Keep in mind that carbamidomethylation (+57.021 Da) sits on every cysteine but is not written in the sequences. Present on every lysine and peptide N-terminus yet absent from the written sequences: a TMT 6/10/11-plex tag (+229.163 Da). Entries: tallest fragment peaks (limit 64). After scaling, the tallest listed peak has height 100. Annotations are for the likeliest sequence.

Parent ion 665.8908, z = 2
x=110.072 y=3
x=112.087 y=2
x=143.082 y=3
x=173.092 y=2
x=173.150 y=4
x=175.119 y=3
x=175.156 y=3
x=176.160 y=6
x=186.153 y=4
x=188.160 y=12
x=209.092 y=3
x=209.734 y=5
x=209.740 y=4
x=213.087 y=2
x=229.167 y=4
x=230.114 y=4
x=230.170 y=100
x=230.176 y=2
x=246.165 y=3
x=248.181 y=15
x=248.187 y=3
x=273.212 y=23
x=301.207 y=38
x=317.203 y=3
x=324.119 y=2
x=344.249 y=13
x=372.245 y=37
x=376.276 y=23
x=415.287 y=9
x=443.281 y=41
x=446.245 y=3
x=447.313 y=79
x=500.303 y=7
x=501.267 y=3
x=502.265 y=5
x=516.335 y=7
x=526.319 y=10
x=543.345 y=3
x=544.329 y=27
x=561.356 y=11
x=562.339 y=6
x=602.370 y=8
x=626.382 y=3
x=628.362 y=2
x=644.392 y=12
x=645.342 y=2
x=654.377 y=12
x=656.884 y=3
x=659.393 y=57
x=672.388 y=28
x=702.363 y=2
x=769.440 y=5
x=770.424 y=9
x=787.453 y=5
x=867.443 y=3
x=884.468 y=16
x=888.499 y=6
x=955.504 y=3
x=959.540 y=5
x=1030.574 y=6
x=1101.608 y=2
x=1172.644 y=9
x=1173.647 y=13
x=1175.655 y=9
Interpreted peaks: 376.276: y1 +K | 447.313: y2 +A | 562.339: y3 +D | 659.393: y4 +P | 787.453: y5 +Q | 888.499: y6 +T | 959.540: y7 +A | 1030.574: y8 +A | 301.207: b1 +A | 372.245: b2 +A | 443.281: b3 +A | 544.329: b4 +T | 672.388: b5 +Q | 769.440: b6 +P | 884.468: b7 +D | 955.504: b8 +A | 770.424: y5-NH3 | 526.319: b4-H2O | 654.377: b5-H2O | 867.443: b7-NH3 | 273.212: a1 | 344.249: a2 | 415.287: a3 | 516.335: a4 | 644.392: a5 | 656.884: p-H2O(2+) | 143.082: AA internal | 173.092: AT internal | 213.087: PD internal | 230.114: TQ internal | 230.170: whole tag
Interpretation: AAATQPDAK - 0.99
PTMs: only the fixed ones | Elemental formula: C52[13C]8H101N13[15N]2O18 | Explained intensity: 78% | Protein match: Staphylococcal nuclease domain-containing protein 1 (SND1, Q7KZF4) | Position in protein: 63-71 | Neutral mass: 1329.767 Da | Order taken from the database: none

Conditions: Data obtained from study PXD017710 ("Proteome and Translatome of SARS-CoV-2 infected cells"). Origin (species): Homo sapiens. Methanol/chloroform precipitation, urea lysis, LysC/trypsin digestion, C18 SepPak desalting, TMT labelling, pooling, high-pH reversed-phase fractionation (8 fractions); Q Exactive HF. Protein cleavage by trypsin. The fragmentation method was HCD, and the measurements were made on Q Exactive HF.